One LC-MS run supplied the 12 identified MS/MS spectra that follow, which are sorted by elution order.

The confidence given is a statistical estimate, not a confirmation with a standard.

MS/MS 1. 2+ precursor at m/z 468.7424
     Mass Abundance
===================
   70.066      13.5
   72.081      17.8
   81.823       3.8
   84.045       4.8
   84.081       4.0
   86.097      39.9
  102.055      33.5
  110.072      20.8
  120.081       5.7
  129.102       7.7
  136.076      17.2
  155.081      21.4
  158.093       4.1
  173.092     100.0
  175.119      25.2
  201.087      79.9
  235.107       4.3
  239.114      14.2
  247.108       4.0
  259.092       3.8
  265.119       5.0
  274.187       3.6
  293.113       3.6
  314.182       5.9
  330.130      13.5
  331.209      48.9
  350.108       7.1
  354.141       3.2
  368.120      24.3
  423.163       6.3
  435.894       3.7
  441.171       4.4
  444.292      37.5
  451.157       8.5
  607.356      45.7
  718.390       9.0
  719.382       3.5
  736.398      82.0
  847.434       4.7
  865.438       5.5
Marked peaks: 175.119 is y1, 274.187 is y2, 331.209 is y3, 444.292 is y4, 607.356 is y5, 736.398 is y6, 865.438 is y7, 201.087 is b2, 330.130 is b3, 158.093 is y1-NH3, 314.182 is y3-NH3, 718.390 is y6-H2O, 847.434 is y7-H2O, 173.092 is a2, 259.092 is int. EE, 265.119 is int. EY-CO, 293.113 is int. EY, 72.081 is imm V, 84.045 is imm E-H2O, 86.097 is imm L/I, 102.055 is imm E, 136.076 is imm Y
Best hit: AEEYLGVR
Confidence in the match: 0.99
Explained intensity: 79%
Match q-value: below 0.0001

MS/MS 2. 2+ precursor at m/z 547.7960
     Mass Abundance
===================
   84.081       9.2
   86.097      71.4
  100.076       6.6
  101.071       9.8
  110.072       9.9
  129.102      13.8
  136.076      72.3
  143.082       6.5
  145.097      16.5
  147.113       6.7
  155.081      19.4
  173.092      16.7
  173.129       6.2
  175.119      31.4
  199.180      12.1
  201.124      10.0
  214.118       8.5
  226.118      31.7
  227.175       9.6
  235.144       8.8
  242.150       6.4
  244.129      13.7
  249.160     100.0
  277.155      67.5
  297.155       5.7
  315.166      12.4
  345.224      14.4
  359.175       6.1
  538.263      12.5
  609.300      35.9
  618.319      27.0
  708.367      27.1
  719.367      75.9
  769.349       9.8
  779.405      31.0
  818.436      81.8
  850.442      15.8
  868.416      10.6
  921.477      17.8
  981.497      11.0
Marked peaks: 175.119 is y1, 345.224 is y3, 618.319 is y6, 719.367 is y7, 818.436 is y8, 981.497 is y9, 277.155 is b2, 249.160 is a2, 173.129 is int. VT-CO, 201.124 is int. VT, 86.097 is imm L/I, 136.076 is imm Y
Best hit: LYVTASDAVR
Confidence in the match: 0.99
Explained intensity: 59%
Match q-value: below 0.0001
Probable second peptide in the scan: ATAAAVASFER (2+, m/z 547.28): 173.092 is b2, 244.129 is b3, 315.166 is b4, 538.263 is y4, 609.300 is y5, 708.367 is y6, 779.405 is y7, 850.442 is y8, 921.477 is y9

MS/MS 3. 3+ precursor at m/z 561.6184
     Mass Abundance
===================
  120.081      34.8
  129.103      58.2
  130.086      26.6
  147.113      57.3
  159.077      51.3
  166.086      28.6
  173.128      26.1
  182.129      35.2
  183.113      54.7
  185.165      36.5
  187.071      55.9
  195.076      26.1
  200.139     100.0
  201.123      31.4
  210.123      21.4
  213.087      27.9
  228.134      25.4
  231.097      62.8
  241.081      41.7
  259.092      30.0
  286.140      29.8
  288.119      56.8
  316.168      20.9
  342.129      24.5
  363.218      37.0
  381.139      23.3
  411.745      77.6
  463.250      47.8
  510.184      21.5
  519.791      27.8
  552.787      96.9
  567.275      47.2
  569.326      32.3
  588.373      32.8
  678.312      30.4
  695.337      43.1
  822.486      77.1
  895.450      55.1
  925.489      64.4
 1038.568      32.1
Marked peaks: 147.113 is y1, 588.373 is y6, 363.218 is y7^2+, 822.486 is y8, 411.745 is y8^2+, 925.489 is y9, 463.250 is y9^2+, 1038.568 is y10, 519.791 is y10^2+, 569.326 is y11^2+, 259.092 is b2, 129.103 is y1-H2O, 130.086 is y1-NH3, 241.081 is b2-H2O, 342.129 is b3-H2O, 231.097 is a2, 286.140 is int. GEV, 288.119 is int. ETG, 316.168 is int. VIC
Best hit: EETGEVICPHTAVAVK
Confidence in the match: 0.90

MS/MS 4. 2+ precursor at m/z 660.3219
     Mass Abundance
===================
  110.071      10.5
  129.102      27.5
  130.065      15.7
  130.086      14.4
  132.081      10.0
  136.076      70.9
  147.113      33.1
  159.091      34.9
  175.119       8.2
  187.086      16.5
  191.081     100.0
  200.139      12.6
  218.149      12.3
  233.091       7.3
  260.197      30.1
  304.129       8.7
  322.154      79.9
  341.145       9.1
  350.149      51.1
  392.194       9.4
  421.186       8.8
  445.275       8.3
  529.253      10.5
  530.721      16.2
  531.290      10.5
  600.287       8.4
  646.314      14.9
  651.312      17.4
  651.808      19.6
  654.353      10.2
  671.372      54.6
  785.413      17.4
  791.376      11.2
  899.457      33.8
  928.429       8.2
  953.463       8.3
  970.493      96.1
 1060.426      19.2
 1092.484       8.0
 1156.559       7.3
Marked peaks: 147.113 is y1, 218.149 is y2, 445.275 is y4, 671.372 is y6, 785.413 is y7, 899.457 is y8, 970.493 is y9, 350.149 is b2, 421.186 is b3, 129.102 is y1-H2O, 130.086 is y1-NH3, 200.139 is y2-H2O, 953.463 is y9-NH3, 322.154 is a2, 651.312 is p-H2O^2+, 651.808 is p-NH3^2+, 341.145 is int. NPE, 136.076 is imm Y, 159.091 is imm W
Best hit: YWANNPENLAK
Confidence in the match: 0.99
Explained intensity: 64%
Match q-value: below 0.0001

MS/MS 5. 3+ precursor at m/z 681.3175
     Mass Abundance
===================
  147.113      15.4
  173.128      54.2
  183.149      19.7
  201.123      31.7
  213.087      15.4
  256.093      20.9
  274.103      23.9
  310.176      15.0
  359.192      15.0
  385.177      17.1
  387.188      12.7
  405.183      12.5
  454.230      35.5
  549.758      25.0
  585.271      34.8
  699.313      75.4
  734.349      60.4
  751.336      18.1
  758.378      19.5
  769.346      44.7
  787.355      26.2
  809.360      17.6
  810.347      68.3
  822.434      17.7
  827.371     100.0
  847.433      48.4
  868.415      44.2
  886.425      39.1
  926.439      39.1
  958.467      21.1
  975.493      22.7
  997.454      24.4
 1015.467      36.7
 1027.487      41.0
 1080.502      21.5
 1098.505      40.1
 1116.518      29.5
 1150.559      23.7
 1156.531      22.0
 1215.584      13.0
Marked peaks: 147.113 is y1, 310.176 is y2, 454.230 is y4, 585.271 is y5, 699.313 is y6, 827.371 is y7, 926.439 is y8, 1027.487 is y9, 1156.531 is y10, 787.355 is b7, 886.425 is b8, 1015.467 is b9, 1116.518 is b10, 1215.584 is b11, 809.360 is y7-H2O, 810.347 is y7-NH3, 405.183 is y7-H2O^2+, 734.349 is y13-H2O^2+, 769.346 is b7-H2O, 385.177 is b7-H2O^2+, 868.415 is b8-H2O, 997.454 is b9-H2O, 1098.505 is b10-H2O, 549.758 is b10-H2O^2+, 173.128 is int. TV-CO, 201.123 is int. TV
Best hit: EGVDRETVETVQNMGSYK
Confidence in the match: 0.90
Explained intensity: 76%
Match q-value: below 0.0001

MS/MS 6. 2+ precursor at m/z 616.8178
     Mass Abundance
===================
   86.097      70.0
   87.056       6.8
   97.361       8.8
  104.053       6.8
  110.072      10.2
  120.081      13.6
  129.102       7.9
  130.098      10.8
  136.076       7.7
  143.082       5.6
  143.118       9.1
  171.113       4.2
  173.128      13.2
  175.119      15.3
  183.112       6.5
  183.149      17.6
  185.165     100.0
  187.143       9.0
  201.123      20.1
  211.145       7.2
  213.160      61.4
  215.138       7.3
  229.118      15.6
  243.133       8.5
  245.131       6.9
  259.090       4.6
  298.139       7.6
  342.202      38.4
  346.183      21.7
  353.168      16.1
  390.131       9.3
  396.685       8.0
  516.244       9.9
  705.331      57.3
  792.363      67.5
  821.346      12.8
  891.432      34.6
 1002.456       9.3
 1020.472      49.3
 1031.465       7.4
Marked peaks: 175.119 is y1, 346.183 is y3, 705.331 is y6, 353.168 is y6^2+, 792.363 is y7, 396.685 is y7^2+, 891.432 is y8, 1020.472 is y9, 213.160 is b2, 342.202 is b3, 1002.456 is y9-H2O, 185.165 is a2, 201.123 is int. VE-CO, 229.118 is int. VE, 86.097 is imm L/I, 87.056 is imm N, 120.081 is imm F
Best hit: LVEVSPFDNGR
Confidence in the match: 0.99
Explained intensity: 75%
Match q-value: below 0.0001

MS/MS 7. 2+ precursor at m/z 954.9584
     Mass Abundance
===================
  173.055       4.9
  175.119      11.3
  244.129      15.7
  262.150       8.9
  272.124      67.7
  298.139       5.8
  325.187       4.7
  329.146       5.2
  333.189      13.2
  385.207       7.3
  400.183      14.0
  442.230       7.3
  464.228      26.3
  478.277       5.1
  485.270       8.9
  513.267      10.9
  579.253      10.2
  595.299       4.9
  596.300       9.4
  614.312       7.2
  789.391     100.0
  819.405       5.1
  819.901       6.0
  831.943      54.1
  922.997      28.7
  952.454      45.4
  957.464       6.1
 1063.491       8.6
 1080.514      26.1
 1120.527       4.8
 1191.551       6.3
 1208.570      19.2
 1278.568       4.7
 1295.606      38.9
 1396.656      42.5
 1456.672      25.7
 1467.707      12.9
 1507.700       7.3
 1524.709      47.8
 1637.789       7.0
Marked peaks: 175.119 is y1, 262.150 is y2, 333.189 is y3, 464.228 is y4, 579.253 is y5, 789.391 is y7, 952.454 is y8, 1080.514 is y9, 1208.570 is y10, 1295.606 is y11, 1396.656 is y12, 1524.709 is y14, 1637.789 is y15, 819.405 is y15^2+, 173.055 is b2, 272.124 is b3, 385.207 is b4, 442.230 is b5, 513.267 is b6, 614.312 is b7, 957.464 is b10, 1120.527 is b11, 1063.491 is y9-NH3, 1191.551 is y10-NH3, 1278.568 is y11-NH3, 596.300 is b7-H2O, 244.129 is a3, 485.270 is a6, 819.901 is y15^2+ M+1
Best hit: DGVIGATSQQYPLDMASR
Confidence in the match: 0.99
Explained intensity: 77%
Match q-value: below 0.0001

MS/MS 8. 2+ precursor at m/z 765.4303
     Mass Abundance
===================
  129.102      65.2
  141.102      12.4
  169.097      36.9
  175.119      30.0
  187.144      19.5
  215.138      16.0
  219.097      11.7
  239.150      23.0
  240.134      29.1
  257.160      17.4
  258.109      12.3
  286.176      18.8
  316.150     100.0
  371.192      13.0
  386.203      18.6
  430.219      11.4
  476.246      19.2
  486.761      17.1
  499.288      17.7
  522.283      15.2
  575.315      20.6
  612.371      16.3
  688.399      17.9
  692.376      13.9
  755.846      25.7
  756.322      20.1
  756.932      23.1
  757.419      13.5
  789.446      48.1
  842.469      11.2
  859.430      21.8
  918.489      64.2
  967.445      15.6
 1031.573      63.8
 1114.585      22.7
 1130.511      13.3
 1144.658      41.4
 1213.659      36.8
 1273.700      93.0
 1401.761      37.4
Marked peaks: 175.119 is y1, 476.246 is y4, 575.315 is y5, 688.399 is y6, 789.446 is y7, 918.489 is y8, 1031.573 is y9, 1144.658 is y10, 1273.700 is y11, 1401.761 is y12, 257.160 is b2, 386.203 is b3, 499.288 is b4, 612.371 is b5, 842.469 is b7, 692.376 is y12-H2O^2+, 239.150 is b2-H2O, 240.134 is b2-NH3, 187.144 is int. TL-CO, 215.138 is int. TL, 258.109 is int. QE, 371.192 is int. QEL
Best hit: KQELLETLVTAER
Confidence in the match: 0.99
Explained intensity: 57%
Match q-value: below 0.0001

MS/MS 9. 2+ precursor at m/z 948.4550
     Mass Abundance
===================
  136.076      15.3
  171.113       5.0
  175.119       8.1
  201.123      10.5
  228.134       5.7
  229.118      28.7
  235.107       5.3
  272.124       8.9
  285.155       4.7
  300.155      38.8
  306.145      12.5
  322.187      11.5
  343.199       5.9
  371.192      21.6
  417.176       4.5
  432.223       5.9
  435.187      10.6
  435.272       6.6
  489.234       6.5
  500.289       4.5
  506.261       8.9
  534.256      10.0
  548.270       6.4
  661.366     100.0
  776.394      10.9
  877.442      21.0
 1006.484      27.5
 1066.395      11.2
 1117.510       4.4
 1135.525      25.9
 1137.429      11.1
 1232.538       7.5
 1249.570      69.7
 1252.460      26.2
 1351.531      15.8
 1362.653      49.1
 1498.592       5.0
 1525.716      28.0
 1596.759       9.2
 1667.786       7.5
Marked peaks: 175.119 is y1, 322.187 is y2, 435.272 is y3, 661.366 is y5, 776.394 is y6, 877.442 is y7, 1006.484 is y8, 1135.525 is y9, 1249.570 is y10, 1362.653 is y11, 1525.716 is y12, 1596.759 is y13, 1667.786 is y14, 229.118 is b2, 300.155 is b3, 371.192 is b4, 534.256 is b5, 1117.510 is y9-H2O, 1232.538 is y10-NH3, 201.123 is a2, 343.199 is a4, 506.261 is a5, 228.134 is int. LN, 235.107 is int. AY, 272.124 is int. EAA, 306.145 is int. AAY, 435.187 is int. EAAY, 136.076 is imm Y
Best hit: VEAAYLNEETDPEIFR
Confidence in the match: 0.99
Explained intensity: 84%
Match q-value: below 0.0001

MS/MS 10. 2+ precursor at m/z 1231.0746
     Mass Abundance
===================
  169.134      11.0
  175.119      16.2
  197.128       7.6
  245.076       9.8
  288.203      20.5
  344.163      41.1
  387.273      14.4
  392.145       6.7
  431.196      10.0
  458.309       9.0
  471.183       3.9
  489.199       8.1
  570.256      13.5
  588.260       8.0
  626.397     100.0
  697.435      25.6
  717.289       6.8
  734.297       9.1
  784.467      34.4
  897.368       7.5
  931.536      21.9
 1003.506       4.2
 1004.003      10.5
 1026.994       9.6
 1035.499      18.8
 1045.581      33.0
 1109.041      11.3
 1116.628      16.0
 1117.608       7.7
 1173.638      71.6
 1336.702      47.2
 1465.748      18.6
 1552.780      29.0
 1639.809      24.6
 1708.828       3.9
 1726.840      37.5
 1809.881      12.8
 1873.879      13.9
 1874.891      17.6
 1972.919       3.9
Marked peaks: 175.119 is y1, 288.203 is y2, 387.273 is y3, 458.309 is y4, 626.397 is y6, 697.435 is y7, 784.467 is y8, 931.536 is y9, 1045.581 is y10, 1116.628 is y11, 1173.638 is y12, 1336.702 is y13, 1465.748 is y14, 1552.780 is y15, 1639.809 is y16, 1726.840 is y17, 1873.879 is y18, 1035.499 is y20^2+, 1109.041 is y21^2+, 245.076 is b2, 392.145 is b3, 489.199 is b4, 588.260 is b5, 1708.828 is y17-H2O, 1809.881 is y18-CH4SO, 1003.506 is y20-CH4SO^2+, 1026.994 is y20-NH3^2+, 471.183 is b4-H2O, 570.256 is b5-H2O, 717.289 is b6-H2O, 169.134 is int. PV-CO, 197.128 is int. PV, 344.163 is int. PVM[Oxidation], 431.196 is int. PVM[Oxidation]S, 1874.891 is y18 M+1
Best hit: EDFPVM[Oxidation]SSSEYGANFSAPAAVLR
Confidence in the match: 0.99
Explained intensity: 95%
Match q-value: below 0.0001

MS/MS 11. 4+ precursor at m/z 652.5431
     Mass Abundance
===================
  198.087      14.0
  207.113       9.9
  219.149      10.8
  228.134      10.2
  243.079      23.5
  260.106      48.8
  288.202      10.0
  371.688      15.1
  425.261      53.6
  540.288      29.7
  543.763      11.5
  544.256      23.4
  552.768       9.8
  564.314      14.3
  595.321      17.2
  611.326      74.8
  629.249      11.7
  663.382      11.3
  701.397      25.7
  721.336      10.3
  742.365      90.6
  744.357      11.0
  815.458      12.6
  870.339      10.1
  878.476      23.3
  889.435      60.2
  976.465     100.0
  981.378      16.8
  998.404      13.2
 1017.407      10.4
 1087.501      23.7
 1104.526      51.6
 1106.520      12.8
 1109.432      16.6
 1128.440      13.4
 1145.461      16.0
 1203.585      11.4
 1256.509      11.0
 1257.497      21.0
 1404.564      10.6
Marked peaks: 288.202 is y2, 425.261 is y3, 540.288 is y4, 611.326 is y5, 742.365 is y6, 371.688 is y6^2+, 889.435 is y7, 976.465 is y8, 1104.526 is y9, 552.768 is y9^2+, 1203.585 is y10, 260.106 is b2, 1257.497 is b10, 629.249 is b10^2+, 1404.564 is b11, 1087.501 is y9-NH3, 543.763 is y9-H2O^2+, 544.256 is y9-NH3^2+, 243.079 is b2-NH3, 228.134 is int. VQ
Best hit: MQQGYDHSYFFVQSFMADHIR
Confidence in the match: 0.99
Explained intensity: 71%
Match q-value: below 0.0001

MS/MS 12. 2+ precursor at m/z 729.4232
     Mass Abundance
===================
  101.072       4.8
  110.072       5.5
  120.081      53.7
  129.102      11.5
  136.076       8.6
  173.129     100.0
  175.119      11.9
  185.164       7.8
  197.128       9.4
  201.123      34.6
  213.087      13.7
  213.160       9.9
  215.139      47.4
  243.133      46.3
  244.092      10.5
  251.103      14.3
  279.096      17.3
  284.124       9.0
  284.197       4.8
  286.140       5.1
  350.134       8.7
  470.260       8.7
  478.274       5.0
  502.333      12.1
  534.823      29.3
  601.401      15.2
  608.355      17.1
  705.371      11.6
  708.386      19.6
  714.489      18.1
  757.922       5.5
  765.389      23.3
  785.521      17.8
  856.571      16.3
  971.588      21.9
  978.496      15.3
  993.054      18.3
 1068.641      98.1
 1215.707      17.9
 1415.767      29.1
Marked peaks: 175.119 is y1, 502.333 is y4, 601.401 is y5, 714.489 is y6, 785.521 is y7, 971.588 is y9, 1068.641 is y10, 534.823 is y10^2+, 1215.707 is y11, 608.355 is y11^2+, 243.133 is b2, 215.139 is a2, 185.164 is int. LV-CO, 213.087 is int. PD, 213.160 is int. LV, 284.124 is int. PDA, 284.197 is int. ALV, 120.081 is imm F
Best hit: EIFPDAALVLLTR
Confidence in the match: 0.99
Explained intensity: 54%
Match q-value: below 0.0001

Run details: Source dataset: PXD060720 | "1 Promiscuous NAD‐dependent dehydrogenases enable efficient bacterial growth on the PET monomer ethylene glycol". The sample is from Paracoccus denitrificans SD1. Experimental condition: material: cells. Protein digestion was performed with trypsin. Acquisition details: instrument Orbitrap Exploris 480, fragmentation HCD.